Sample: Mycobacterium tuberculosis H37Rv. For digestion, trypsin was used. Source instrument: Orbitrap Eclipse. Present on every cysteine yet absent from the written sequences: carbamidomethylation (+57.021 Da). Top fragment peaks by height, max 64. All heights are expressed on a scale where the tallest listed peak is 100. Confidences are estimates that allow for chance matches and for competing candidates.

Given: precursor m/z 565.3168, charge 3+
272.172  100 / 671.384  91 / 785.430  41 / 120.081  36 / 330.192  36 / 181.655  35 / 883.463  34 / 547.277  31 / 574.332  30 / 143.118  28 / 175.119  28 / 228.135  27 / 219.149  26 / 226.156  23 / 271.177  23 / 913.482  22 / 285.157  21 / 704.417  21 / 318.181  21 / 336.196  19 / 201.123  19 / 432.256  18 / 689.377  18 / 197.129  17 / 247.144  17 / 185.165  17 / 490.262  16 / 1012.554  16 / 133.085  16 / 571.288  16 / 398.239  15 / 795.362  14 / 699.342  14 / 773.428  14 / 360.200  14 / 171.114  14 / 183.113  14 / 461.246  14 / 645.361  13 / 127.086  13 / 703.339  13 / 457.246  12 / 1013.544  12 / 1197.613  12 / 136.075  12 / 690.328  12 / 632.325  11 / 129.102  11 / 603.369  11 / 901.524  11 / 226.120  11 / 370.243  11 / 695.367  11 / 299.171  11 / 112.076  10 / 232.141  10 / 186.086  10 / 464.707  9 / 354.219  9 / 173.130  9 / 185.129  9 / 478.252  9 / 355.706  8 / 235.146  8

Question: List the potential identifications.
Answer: GLGAVVGQVQNPTIQGR (0.98)

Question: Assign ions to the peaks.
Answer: 143.118 [a2]; 171.114 [b2]; 175.119 [y1]; 228.135 [b3]; 232.141 [y2]; 271.177 [a4]; 285.157 [internal-VGQ]; 299.171 [b4]; 336.196 [y6^2]; 360.200 [y3]; 370.243 [a5]; 398.239 [b5]; 457.246 [y8^2]; 574.332 [y5]; 671.384 [y6]; 689.377 [y13-18^2]; 785.430 [y7]; 913.482 [y8]; 1012.554 [y9]
Probable co-eluting peptide: FVALQSPDPR (2+, m/z 565.30): 247.144 [b2]; 272.172 [y2]; 318.181 [b3]; 571.288 [y5]; 699.342 [y6]; 883.463 [y8]